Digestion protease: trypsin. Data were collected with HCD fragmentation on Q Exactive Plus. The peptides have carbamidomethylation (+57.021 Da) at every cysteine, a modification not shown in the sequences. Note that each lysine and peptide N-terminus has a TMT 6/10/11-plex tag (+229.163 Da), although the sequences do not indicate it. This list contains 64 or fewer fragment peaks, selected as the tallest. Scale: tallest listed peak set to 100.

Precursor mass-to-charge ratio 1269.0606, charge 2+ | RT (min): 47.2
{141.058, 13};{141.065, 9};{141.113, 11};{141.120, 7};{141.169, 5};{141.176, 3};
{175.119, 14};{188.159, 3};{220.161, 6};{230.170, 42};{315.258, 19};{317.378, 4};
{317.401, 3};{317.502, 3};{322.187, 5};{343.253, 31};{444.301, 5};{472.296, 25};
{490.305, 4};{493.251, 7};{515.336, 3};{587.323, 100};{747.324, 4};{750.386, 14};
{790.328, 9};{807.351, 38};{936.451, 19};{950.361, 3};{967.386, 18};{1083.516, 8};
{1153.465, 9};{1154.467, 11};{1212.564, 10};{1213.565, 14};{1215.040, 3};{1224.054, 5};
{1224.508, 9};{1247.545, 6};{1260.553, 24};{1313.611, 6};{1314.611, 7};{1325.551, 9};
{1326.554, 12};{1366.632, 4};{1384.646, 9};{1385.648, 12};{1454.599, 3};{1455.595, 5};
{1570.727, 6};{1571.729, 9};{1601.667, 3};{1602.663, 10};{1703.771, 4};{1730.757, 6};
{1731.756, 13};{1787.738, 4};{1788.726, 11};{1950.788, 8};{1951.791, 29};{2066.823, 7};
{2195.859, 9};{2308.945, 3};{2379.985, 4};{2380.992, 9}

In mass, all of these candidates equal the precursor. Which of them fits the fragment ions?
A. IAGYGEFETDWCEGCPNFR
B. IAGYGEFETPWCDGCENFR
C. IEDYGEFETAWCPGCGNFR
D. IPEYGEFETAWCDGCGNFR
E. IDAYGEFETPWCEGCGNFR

IEDYGEFETAWCPGCGNFR, candidate C. In terms of matched b and y ions, the counts are 4 for A, 4 for B, 23 for C, 4 for D and 5 for E.

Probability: 0.99
Marked peaks:
175.12,y1
230.17,cleaved tag
315.26,a1
322.19,y2
343.25,b1
444.30,a2
472.30,b2
493.25,y4
587.32,b3
750.39,b4
790.33,y7-NH3
807.35,y7
936.45,b6
950.36,y8-NH3
967.39,y8
1083.52,b7
1153.47,y9
1154.47,y9 isotope
1212.56,b8
1213.57,b8 isotope
1224.51,y10
1260.55,p-NH3 2+
1313.61,b9
1314.61,b9 isotope
1325.55,y11
1326.55,y11 isotope
1366.63,b10-H2O
1384.65,b10
1385.65,b10 isotope
1454.60,y12
1570.73,b11
1571.73,b11 isotope
1601.67,y13
1730.76,b12
1787.74,y15
1950.79,y16